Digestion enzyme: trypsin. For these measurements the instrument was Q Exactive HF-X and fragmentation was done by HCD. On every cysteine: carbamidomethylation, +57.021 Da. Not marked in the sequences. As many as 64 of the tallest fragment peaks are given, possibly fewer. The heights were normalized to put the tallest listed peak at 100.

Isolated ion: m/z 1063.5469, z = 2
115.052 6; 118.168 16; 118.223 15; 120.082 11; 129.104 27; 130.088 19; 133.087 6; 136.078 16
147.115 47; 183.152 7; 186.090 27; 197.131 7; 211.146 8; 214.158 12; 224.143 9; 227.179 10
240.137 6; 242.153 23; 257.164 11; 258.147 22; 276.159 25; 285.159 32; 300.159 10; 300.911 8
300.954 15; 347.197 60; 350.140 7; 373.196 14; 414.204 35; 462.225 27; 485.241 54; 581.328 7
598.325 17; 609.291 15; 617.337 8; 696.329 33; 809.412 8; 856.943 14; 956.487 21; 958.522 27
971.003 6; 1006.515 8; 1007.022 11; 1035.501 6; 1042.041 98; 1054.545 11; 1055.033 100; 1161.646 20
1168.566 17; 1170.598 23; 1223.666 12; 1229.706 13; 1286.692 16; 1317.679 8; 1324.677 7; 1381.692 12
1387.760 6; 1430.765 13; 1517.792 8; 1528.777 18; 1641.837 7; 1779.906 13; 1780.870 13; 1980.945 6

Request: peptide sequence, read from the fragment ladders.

Precursor record: m/z 1063.5469 | charge 2+ | neutral mass 2125.079 Da.

The y ladder begins at 19.018 (water plus a proton) and is read from the C-terminus:
y1 147.115: +128.097 = K
y2 276.159: +129.044 = E
y3 347.197: +71.038 = A
y4 462.225: +115.028 = D
y5 609.291: +147.066 = F
y6 696.329: +87.038 = S
y7 809.412: +113.083 = L/I
y8 956.487: +147.075 = F
y10 1168.566: +212.079 = perhaps D + P (order unknown)
y11 1324.677: +156.111 = R
y12 1381.692: +57.015 = G
y13 1528.777: +147.085 = F
Step from the final y ion to the whole peptide (MH+): 597.31 = a gap (residues unknown)

Take a proton (1.007) as the start and read the b series from the N-terminus:
b? 115.052: +114.045 = possibly N, or G + G
b? 186.090: +71.038 = A
b? 285.159: +99.069 = V
b? 414.204: +129.045 = E
b? 485.241: +71.037 = A
b? 598.325: +113.084 = L/I
b? 958.522: +360.197 = a gap (residues unknown)
b? 1170.598: +212.076 = perhaps D + P (order unknown)
b? 1317.679: +147.081 = F
b? 1430.765: +113.086 = L/I
b? 1517.792: +87.027 = S
b? 1779.906: +262.114 = perhaps D + F, or V + Y (order unknown)
From the final b ion to the whole peptide (MH+ minus water): 328.17 = a gap (residues unknown)

Together the steps give <114.045>AVEALFGR<212.076>FLSFDAEK, with each open stretch written as its mass. L stands for leucine or isoleucine, which have the same mass.

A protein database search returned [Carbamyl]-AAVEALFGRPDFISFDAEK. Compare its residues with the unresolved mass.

114.045 = [Carbamyl]-A (calculated 114.043)
212.076 = PD (calculated 212.080)
Calculated mass 2125.048 Da; observed 2125.079 Da.

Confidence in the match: probable, 90%
Peak labels: 1055.033 parent-NH3²⁺, 347.197 y3, 485.241 b5, 147.115 y1, 414.204 b4, 696.329 y6, 285.159 b3, 129.104 y1-H2O, 958.522 b9, 186.090 b2, 462.225 y4, 276.159 y2, 1170.598 b11, 258.147 y2-H2O, 956.487 y8, 130.088 y1-NH3, 1528.777 y13, 1168.566 y10, 598.325 b6, 609.291 y5, 856.943 y15²⁺, 1779.906 b16, 1430.765 b13, 1381.692 y12, 257.164 a3, 1007.022 y18²⁺ isotope, 120.082 Imm-F, 1054.545 parent-H2O²⁺, 300.159 int. AVE, 809.412 y7, 1006.515 y18²⁺, 1317.679 b12, 1517.792 b14, 1324.677 y11, 350.140 int. SFD, 1641.837 y14, 971.003 y17²⁺, 115.052 b1